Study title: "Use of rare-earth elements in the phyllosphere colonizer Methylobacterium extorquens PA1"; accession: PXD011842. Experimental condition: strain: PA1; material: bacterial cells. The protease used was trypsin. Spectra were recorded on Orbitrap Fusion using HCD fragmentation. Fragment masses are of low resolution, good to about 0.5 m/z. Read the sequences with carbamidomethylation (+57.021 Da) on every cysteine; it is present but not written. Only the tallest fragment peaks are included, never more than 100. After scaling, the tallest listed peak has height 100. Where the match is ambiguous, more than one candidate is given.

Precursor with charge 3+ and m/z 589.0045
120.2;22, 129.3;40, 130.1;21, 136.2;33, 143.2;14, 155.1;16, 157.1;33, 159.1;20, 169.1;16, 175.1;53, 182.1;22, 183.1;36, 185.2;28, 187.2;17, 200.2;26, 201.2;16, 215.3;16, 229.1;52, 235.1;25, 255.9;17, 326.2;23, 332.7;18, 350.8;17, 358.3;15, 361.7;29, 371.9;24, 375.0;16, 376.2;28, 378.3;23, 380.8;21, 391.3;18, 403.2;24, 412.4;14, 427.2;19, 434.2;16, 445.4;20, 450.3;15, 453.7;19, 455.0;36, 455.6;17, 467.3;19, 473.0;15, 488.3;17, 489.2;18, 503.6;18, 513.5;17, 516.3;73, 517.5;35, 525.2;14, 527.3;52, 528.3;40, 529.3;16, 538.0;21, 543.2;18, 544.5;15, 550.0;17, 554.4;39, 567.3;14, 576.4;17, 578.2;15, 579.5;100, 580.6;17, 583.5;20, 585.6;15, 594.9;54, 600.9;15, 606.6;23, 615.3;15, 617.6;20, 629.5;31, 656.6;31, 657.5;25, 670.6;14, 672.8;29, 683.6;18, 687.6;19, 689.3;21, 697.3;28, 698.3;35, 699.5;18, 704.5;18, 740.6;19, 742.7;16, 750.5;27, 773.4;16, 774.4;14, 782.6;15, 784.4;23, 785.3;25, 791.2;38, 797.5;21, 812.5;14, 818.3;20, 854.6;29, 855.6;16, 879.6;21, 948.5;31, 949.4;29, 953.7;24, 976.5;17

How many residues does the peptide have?
Residue count: 15.

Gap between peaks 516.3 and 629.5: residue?
The match is leucine or isoleucine (L/I): gap 113.2, residue mass 113.1.

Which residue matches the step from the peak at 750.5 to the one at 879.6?
Observed difference: 129.1. Matching residue: glutamate (E). Residue mass: 129.0.

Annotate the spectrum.
- 175.1: y1
- 403.2: y3
- 516.3: y4
- 629.5: y5
- 606.6: y10++
- 791.2: y13++
- 185.2: b2
- 554.4: b5
- 750.5: b7
- 879.6: b8
- 157.1: a2 or y1-H2O

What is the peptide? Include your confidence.
AINRVPVEEQILVER [secure]

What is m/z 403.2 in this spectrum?
That peak, m/z 403.2, is y3: the last 3 residues (VER), charge 1+.

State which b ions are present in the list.
b2, b5, b7 and b8.

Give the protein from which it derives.
histidine kinase (KEC54_09565, A0AAX3WLS2), residues 1771 to 1785; number of other genes with the same peptide: 1.

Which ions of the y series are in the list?
y1, y3, y4, y5, y10 and y13.